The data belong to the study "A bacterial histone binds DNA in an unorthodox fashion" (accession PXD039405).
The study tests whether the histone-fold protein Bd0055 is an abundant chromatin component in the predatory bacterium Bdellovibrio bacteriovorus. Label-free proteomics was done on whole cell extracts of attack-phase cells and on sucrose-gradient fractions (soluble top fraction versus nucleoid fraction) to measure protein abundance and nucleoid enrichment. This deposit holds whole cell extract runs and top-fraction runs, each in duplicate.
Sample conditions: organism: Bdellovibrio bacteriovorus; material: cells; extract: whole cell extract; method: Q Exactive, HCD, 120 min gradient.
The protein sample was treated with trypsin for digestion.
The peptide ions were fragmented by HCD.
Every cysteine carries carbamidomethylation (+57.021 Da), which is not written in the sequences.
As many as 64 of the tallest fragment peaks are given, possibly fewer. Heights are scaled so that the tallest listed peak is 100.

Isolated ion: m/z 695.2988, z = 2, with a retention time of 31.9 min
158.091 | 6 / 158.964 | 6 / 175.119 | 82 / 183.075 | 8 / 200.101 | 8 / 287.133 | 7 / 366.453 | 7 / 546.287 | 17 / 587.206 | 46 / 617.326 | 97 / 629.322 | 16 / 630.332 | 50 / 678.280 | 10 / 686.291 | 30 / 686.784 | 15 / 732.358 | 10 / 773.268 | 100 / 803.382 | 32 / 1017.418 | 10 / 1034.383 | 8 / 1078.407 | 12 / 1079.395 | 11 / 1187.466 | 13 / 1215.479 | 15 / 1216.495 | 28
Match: AQSYDADAPHHR with a sodium ion in place of a proton (+21.982 Da) (unlocalised)
Confidence in the match: 90%
Species: Bdellovibrio bacteriovorus; Neutral mass: 1388.583 Da
Peak identities:
158.091 | 6 [y1-NH3] / 158.964 | 6 [none] / 175.119 | 82 [y1] / 183.075 | 8 [b2-NH3] / 200.101 | 8 [b2] / 287.133 | 7 [b3] / 366.453 | 7 [none] / 546.287 | 17 [y4] / 587.206 | 46 [b5] / 617.326 | 97 [y5] / 629.322 | 16 [none] / 630.332 | 50 [none] / 678.280 | 10 [none] / 686.291 | 30 [precursor-H2O 2+] / 686.784 | 15 [precursor-NH3 2+] / 732.358 | 10 [y6] / 773.268 | 100 [b7] / 803.382 | 32 [y7] / 1017.418 | 10 [none] / 1034.383 | 8 [none] / 1078.407 | 12 [b10] / 1079.395 | 11 [none] / 1187.466 | 13 [none] / 1215.479 | 15 [b11] / 1216.495 | 28 [none]